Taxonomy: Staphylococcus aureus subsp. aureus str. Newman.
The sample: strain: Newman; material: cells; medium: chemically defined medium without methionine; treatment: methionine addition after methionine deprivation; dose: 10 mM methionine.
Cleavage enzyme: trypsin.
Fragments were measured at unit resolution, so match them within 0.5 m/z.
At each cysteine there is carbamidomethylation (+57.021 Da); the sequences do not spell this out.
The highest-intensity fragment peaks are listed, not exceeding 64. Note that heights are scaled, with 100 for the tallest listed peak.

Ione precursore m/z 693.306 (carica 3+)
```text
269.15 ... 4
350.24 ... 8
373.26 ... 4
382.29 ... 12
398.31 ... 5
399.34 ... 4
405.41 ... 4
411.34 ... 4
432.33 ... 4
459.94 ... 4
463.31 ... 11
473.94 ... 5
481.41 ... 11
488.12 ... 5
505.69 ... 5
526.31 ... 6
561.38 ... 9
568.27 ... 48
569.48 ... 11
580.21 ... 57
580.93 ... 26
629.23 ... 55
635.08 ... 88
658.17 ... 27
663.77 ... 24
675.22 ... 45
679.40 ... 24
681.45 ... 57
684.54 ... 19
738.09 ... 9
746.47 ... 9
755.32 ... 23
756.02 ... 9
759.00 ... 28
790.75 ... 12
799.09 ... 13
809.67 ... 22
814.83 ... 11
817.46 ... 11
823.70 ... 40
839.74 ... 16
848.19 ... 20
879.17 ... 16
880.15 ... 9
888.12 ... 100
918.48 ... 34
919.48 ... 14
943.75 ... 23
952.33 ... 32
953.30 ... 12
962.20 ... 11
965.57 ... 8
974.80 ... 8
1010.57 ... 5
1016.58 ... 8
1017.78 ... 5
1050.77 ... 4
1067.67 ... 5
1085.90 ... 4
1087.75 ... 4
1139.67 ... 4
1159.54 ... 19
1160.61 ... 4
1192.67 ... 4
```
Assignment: unknown
Neutral mass: 2076.896 Da